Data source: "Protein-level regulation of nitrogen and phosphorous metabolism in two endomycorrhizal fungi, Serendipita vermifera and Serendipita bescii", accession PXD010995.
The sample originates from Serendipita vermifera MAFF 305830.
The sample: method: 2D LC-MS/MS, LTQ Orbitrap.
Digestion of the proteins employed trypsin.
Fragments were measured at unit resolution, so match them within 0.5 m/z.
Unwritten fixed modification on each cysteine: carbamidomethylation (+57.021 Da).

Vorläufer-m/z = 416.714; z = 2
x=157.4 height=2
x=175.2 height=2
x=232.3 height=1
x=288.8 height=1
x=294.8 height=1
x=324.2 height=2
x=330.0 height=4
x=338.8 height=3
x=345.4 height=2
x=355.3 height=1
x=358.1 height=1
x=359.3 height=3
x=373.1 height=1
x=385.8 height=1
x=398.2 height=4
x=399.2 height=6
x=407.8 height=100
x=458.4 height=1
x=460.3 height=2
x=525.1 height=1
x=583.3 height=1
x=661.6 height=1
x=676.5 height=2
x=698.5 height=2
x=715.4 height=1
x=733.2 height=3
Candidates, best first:
- VGTDDLGR	99%
Modified residues: none; Formula: C33H57N11O14; Monoisotopic mass: 831.4086 Da; Share of listed intensity explained: 71%; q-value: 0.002; Protein's organism: Serendipita vermifera; Termini: one end was not made by the enzyme; Order not shown by the fragments: V1-G2, T3-G7
What each peak is:
x=157.4 height=2 label=?
x=175.2 height=2 label=y1
x=232.3 height=1 label=?
x=288.8 height=1 label=?
x=294.8 height=1 label=?
x=324.2 height=2 label=?
x=330.0 height=4 label=?
x=338.8 height=3 label=y6^2
x=345.4 height=2 label=?
x=355.3 height=1 label=?
x=358.1 height=1 label=?
x=359.3 height=3 label=?
x=373.1 height=1 label=?
x=385.8 height=1 label=?
x=398.2 height=4 label=?
x=399.2 height=6 label=?
x=407.8 height=100 label=precursor-18^2
x=458.4 height=1 label=?
x=460.3 height=2 label=?
x=525.1 height=1 label=?
x=583.3 height=1 label=?
x=661.6 height=1 label=?
x=676.5 height=2 label=y6
x=698.5 height=2 label=?
x=715.4 height=1 label=?
x=733.2 height=3 label=?